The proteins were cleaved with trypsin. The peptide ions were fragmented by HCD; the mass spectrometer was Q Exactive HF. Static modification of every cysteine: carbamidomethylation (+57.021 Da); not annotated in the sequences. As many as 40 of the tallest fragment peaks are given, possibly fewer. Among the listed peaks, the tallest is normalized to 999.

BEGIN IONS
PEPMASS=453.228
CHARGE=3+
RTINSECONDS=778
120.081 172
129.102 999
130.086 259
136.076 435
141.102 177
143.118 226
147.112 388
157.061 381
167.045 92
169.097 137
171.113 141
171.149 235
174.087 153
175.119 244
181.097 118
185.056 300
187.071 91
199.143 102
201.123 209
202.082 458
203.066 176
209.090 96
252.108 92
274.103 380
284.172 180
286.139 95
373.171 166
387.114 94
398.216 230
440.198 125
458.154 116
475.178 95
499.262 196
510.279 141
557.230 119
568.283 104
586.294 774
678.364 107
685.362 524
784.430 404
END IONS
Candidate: SNSDAVVVSTGGHK, 99%
PTMs: none | Elemental formula: C55H92N18O22 | Theoretical neutral mass: 1356.6634 Da | Share of listed intensity explained: 73% | Bond coverage: 9 of 13
Fragment matches: 147.112 y1, 284.172 y2, 398.216 y4, 499.262 y5, 586.294 y6, 685.362 y7, 784.430 y8, 202.082 b2, 475.178 b5, 129.102 y1-18, 130.086 y1-17, 568.283 y6-18, 185.056 b2-17, 387.114 b4-17, 458.154 b5-17, 174.087 a2, 143.118 AV-28 internal, 171.113 AV internal, 171.149 VV-28 internal, 187.071 DA internal, 199.143 VV internal, 203.066 SD internal, 252.108 GGH internal, 274.103 SDA internal, 286.139 DAV internal, 373.171 SDAV internal